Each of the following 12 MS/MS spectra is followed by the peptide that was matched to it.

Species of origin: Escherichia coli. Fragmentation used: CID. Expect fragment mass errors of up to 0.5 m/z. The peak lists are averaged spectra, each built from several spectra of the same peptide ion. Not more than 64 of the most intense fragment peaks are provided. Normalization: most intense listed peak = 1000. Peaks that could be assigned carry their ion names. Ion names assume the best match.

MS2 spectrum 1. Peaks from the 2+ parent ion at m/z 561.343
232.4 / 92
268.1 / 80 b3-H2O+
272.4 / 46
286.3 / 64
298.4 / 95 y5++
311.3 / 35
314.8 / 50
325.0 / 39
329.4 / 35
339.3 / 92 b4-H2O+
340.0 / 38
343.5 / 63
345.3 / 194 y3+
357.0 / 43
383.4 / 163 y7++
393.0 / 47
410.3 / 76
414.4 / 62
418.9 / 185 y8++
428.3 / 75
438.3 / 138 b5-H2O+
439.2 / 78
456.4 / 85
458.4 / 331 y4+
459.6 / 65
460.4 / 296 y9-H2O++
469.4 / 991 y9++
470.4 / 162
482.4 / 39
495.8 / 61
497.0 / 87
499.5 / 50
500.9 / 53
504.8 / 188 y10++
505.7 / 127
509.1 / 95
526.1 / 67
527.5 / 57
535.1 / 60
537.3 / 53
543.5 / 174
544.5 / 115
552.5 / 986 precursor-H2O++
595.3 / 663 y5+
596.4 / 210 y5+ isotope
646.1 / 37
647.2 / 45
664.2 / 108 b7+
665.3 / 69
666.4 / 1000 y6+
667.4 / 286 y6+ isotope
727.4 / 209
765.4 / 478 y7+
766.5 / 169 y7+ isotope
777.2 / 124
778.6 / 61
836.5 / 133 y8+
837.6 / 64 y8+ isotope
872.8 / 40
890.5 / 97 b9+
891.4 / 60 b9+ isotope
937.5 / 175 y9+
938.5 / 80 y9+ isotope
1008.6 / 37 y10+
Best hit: LATAVAHLIGR (99%)
PTMs: none; Taxon: Escherichia coli; Residues the ladder does not order: G10-R11

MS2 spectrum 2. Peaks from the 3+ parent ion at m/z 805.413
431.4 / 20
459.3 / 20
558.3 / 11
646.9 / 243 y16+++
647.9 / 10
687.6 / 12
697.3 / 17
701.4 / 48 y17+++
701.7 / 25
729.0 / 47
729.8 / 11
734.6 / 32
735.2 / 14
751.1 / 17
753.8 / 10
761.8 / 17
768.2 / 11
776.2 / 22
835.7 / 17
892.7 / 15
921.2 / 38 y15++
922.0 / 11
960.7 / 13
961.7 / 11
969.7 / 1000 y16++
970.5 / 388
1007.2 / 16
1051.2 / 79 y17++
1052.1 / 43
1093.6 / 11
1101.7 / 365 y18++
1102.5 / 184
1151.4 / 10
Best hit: LVTYPGNYDQYLLEKEEALR (90%)
PTMs: none; Taxon: Escherichia coli; Residues the ladder does not order: L1-V2, G6-R20

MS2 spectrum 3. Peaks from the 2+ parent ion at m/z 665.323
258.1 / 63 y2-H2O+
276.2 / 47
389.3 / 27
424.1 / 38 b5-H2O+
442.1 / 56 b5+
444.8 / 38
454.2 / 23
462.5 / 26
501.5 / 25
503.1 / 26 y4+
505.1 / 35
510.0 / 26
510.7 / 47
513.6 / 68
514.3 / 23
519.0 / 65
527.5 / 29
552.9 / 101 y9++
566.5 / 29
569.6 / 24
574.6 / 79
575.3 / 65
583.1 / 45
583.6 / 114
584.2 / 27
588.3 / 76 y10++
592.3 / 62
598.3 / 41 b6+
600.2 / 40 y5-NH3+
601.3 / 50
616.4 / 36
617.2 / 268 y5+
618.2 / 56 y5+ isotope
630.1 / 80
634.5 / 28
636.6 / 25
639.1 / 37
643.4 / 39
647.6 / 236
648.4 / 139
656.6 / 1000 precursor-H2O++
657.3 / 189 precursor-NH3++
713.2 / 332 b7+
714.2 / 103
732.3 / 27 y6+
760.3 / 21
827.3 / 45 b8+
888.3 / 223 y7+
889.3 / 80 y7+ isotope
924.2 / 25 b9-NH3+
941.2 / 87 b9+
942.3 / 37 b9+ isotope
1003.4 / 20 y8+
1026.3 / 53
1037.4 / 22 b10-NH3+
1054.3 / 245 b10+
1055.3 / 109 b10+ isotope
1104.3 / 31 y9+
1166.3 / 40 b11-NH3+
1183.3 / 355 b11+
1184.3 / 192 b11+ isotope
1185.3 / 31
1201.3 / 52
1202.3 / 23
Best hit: GPATDRDNNLEK (99%)
PTMs: none; Taxon: Escherichia coli; Residues the ladder does not order: G1-P2

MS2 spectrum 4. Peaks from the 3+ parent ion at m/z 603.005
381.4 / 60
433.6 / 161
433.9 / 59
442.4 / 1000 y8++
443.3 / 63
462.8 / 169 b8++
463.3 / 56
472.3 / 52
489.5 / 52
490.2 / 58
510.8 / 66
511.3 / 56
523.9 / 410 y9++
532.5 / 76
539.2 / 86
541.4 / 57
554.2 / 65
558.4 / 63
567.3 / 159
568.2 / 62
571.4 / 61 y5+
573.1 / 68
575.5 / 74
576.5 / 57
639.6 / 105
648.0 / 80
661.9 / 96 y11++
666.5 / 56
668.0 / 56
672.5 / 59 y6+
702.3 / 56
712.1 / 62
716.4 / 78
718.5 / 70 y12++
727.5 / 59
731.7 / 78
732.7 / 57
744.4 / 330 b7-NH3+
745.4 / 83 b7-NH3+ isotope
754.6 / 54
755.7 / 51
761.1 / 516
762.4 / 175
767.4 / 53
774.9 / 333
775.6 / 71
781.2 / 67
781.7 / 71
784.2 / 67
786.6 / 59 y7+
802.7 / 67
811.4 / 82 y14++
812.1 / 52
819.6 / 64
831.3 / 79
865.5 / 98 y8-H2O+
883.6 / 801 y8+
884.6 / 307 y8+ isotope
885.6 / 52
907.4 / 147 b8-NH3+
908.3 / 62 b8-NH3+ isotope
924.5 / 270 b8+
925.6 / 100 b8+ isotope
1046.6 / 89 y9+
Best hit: NAADLYLYPNTLIVVK (99%)
PTMs: none; Taxon: Escherichia coli; Residues the ladder does not order: N1-A2, A3-D4, Y6-L7, L12-K16

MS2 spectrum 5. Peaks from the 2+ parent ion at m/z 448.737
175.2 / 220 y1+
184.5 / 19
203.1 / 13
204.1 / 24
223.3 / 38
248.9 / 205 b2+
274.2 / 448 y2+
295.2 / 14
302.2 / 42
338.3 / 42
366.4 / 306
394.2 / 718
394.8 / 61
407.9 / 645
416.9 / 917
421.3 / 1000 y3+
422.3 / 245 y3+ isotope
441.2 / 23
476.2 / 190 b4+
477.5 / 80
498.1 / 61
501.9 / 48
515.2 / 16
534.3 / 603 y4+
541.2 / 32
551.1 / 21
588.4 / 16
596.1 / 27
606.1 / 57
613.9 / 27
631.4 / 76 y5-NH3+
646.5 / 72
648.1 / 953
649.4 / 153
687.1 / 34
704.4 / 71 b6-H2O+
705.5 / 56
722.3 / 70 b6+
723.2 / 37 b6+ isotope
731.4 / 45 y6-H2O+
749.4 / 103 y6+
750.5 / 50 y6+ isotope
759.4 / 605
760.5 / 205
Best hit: M(ox)TNLFVR (99%)
PTMs: oxidation on M1; Taxon: Escherichia coli; Residues the ladder does not order: none

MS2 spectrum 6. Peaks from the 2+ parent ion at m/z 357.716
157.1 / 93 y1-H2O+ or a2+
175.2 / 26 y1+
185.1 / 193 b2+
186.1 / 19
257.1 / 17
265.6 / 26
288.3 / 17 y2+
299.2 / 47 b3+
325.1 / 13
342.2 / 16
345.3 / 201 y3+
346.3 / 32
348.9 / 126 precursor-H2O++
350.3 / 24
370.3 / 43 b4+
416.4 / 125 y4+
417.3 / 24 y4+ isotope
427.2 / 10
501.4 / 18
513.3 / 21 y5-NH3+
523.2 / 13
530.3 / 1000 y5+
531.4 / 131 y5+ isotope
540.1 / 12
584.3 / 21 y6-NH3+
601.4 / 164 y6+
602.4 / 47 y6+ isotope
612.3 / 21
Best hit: IANAGIR (99%)
PTMs: none; Taxon: Escherichia coli; Residues the ladder does not order: none

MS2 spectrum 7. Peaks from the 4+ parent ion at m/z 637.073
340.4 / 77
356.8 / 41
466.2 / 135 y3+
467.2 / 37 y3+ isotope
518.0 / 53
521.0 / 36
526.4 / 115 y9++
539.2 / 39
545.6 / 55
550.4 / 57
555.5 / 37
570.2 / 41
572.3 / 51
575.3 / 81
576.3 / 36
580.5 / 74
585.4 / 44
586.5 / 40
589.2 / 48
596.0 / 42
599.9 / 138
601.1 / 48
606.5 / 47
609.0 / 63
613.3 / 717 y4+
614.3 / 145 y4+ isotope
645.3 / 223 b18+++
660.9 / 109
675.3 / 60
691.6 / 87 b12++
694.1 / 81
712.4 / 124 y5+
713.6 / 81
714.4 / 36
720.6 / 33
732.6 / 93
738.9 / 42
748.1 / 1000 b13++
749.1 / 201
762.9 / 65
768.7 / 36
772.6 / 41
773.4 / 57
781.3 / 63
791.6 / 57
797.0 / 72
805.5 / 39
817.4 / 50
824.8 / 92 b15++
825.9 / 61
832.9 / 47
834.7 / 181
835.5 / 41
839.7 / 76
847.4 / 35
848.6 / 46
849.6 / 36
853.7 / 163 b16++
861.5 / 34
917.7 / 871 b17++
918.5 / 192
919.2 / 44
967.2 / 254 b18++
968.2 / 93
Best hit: LKPGQDSIHYEILPGGQVFMC(cam)R (90%)
PTMs: carbamidomethylation on C21; Taxon: Escherichia coli; Residues the ladder does not order: L1-I12, P14-G15, M20-R22

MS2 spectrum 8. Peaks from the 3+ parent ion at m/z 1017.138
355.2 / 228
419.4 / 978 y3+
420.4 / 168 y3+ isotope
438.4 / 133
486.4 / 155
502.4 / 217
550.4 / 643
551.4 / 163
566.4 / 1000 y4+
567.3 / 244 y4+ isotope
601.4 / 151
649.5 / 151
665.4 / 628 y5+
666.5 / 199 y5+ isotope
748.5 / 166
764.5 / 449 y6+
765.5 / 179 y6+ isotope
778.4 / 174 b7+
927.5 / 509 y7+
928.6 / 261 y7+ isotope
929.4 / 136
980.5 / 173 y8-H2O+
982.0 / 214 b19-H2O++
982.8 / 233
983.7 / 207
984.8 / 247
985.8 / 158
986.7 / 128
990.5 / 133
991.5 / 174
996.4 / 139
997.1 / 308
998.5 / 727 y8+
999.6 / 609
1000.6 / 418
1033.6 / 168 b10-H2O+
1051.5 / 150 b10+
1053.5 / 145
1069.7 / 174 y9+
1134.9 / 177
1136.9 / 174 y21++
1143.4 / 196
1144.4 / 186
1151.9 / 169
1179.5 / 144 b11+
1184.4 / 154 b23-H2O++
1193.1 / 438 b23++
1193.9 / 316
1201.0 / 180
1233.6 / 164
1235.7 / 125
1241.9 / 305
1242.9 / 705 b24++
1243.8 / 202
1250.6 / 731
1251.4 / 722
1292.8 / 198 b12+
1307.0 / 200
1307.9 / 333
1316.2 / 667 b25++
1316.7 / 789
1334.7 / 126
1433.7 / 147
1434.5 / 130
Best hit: MMLTDSVSSVQIEDAASQSAAYVVM(ox)PM(ox)R (90%)
PTMs: oxidation on M25 and oxidation on M27; Taxon: Escherichia coli; Residues the ladder does not order: M1-V7, S8-V10, E13-S19, P26-R28

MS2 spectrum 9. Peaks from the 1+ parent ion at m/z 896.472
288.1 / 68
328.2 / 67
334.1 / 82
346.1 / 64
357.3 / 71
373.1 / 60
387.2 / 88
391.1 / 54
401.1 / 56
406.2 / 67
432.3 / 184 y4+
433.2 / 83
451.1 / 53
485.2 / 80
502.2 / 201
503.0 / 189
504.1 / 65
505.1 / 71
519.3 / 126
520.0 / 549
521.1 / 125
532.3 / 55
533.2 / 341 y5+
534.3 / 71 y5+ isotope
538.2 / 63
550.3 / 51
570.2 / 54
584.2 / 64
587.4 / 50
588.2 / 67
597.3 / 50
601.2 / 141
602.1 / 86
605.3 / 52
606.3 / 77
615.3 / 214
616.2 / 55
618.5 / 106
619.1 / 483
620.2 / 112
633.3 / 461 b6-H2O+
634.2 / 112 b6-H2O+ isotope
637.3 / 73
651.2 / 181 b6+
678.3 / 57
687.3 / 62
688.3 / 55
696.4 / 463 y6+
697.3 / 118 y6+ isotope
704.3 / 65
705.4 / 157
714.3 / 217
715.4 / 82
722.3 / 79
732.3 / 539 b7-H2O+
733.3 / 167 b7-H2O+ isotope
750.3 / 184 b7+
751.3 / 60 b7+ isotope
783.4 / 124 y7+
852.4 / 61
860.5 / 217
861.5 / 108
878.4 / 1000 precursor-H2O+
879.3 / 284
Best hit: LSYTGEVK (99%)
PTMs: none; Taxon: Escherichia coli; Residues the ladder does not order: G5-E6

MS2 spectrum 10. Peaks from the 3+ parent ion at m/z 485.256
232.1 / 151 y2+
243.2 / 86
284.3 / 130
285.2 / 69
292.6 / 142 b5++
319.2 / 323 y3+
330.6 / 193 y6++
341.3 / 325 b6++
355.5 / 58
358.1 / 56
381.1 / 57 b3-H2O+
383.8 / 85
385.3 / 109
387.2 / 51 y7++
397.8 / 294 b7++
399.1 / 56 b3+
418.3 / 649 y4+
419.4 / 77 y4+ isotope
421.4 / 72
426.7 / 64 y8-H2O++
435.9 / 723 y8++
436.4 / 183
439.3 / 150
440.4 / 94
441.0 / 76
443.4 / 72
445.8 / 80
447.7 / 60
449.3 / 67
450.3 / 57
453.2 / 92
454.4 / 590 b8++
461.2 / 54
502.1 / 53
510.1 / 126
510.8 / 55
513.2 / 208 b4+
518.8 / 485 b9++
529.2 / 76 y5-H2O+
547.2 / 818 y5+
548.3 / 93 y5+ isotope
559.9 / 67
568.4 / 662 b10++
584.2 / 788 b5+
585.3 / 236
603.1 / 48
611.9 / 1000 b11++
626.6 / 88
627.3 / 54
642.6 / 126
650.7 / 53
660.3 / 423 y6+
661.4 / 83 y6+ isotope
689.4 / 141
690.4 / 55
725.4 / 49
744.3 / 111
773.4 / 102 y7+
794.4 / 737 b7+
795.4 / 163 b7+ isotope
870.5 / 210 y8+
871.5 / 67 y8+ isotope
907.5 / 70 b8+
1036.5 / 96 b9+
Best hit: HFNNAPIIEVSGR (99%)
PTMs: none; Taxon: Escherichia coli; Residues the ladder does not order: H1-N3, G12-R13

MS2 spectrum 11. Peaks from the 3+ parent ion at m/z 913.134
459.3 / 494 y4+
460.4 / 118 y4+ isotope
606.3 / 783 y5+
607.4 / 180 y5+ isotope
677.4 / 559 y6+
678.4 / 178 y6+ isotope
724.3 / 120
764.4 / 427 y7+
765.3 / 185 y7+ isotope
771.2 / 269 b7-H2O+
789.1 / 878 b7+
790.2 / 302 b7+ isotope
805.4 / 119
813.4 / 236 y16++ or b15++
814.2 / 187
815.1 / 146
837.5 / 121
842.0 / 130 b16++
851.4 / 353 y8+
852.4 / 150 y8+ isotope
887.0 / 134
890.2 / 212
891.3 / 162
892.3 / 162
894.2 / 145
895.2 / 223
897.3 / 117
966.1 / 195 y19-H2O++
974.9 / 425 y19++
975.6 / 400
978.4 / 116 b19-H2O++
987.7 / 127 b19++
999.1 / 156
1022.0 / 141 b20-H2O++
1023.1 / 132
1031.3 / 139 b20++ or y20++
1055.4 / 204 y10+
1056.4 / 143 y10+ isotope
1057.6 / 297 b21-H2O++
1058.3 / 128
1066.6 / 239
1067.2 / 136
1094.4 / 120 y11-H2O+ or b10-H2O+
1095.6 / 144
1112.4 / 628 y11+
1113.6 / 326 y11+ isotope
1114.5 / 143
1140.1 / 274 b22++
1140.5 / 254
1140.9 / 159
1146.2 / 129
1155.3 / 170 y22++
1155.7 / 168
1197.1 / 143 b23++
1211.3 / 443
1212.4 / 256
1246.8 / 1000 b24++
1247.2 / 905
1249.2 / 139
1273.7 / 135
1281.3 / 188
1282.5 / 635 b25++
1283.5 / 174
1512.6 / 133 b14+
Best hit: ITDVC(cam)SLPLLVDADIGFGSSAFNVAR (99%)
PTMs: carbamidomethylation on C5; Taxon: Escherichia coli; Residues the ladder does not order: I1-V4, C5-L7, P8-D14, F17-G18

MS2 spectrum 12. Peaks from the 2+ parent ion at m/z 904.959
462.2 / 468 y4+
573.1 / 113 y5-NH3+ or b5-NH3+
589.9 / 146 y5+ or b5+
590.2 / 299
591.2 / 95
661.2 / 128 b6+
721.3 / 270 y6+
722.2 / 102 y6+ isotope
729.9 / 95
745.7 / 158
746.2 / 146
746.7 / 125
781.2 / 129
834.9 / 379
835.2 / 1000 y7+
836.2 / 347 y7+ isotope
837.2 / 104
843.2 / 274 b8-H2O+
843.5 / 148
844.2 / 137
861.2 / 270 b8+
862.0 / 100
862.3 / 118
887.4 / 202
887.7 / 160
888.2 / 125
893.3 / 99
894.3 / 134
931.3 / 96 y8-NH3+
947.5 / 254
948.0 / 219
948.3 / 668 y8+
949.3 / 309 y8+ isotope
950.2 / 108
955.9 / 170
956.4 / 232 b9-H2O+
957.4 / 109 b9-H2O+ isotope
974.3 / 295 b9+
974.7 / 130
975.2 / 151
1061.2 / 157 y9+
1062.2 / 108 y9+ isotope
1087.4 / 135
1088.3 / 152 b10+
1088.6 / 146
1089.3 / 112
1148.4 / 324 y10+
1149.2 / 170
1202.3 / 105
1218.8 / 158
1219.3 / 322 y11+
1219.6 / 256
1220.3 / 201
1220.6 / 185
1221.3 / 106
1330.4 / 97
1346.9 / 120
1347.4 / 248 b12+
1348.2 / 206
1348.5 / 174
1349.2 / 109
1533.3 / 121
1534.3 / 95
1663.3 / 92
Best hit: LSELFASLLNMQGEEK (99%)
PTMs: none; Taxon: Escherichia coli; Residues the ladder does not order: L1-F5, M11-Q12, G13-K16